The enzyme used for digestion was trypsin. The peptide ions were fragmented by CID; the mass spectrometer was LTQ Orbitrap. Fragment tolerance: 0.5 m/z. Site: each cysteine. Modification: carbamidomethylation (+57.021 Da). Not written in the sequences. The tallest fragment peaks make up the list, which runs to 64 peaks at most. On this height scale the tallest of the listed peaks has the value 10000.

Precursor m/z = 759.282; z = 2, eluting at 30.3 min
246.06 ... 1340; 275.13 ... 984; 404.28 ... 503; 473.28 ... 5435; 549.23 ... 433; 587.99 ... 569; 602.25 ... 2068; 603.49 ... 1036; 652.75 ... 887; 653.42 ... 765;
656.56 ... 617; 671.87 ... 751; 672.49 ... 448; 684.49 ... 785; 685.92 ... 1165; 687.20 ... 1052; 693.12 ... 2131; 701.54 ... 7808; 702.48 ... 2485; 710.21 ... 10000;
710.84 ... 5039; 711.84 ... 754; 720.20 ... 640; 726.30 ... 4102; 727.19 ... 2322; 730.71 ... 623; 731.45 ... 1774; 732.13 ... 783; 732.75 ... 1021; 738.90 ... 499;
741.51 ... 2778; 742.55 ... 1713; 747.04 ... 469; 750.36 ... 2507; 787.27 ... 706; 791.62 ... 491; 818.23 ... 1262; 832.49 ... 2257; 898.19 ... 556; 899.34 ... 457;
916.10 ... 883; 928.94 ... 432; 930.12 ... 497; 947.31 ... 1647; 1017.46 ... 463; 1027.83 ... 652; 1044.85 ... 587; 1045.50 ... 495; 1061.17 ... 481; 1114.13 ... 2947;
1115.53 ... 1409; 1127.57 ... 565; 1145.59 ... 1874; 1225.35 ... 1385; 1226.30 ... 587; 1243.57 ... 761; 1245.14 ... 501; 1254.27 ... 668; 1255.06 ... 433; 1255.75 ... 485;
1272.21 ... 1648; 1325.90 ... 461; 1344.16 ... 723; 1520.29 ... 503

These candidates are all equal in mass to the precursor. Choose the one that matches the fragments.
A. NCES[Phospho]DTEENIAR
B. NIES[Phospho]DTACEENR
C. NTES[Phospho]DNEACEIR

A, which is NCES[Phospho]DTEENIAR.

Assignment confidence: almost certain, 99%
Explained peaks:
m/z 246.06: y2
m/z 275.13: b2
m/z 404.28: b3
m/z 473.28: y4
m/z 587.99: b5-H3PO4
m/z 602.25: y5
m/z 653.42: y11-H3PO4++
m/z 685.92: b5
m/z 693.12: y11-H2O++
m/z 710.21: parent-H3PO4++
m/z 731.45: y6
m/z 750.36: parent-H2O++
m/z 787.27: b6
m/z 818.23: b7-H3PO4
m/z 832.49: y7
m/z 898.19: b7-H2O
m/z 916.10: b7
m/z 947.31: y8 or b8-H3PO4
m/z 1061.17: b9-H3PO4
m/z 1114.13: y9
m/z 1145.59: y10-H3PO4
m/z 1225.35: y10-H2O
m/z 1243.57: y10
m/z 1254.27: b10-H2O
m/z 1272.21: b10